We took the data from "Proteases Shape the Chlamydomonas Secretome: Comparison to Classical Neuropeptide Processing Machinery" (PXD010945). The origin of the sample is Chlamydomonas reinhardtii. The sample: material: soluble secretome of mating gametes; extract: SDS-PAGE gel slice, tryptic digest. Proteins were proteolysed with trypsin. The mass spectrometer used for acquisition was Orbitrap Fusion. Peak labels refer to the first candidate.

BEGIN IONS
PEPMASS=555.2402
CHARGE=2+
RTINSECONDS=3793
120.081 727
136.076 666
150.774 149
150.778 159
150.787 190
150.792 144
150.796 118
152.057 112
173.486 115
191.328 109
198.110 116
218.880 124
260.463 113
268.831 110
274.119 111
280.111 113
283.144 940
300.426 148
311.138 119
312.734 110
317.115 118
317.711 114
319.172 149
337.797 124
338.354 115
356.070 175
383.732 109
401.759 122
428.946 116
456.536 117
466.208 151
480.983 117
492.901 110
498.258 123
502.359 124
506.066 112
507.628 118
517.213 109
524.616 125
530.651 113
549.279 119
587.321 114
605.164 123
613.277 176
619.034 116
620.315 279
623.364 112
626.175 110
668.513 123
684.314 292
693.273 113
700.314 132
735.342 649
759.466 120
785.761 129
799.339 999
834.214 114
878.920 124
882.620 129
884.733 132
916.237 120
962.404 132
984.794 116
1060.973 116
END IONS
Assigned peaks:
319.172	y3
466.208	y4
613.277	y5
684.314	y6
799.339	y7
962.404	y8
311.138	b2
549.279	y5-CH4SO
620.315	y6-CH4SO
735.342	y7-CH4SO
283.144	a2
120.081	Imm-F
136.076	Imm-Y
ID: FYDAFM(+15.99)SGR (99%)
Chemical formula: C50H68N12O15S
Mass error: +1.0 ppm
Explained intensity: 46%
Species: Chlamydomonas reinhardtii
Observed mass: 1108.466 Da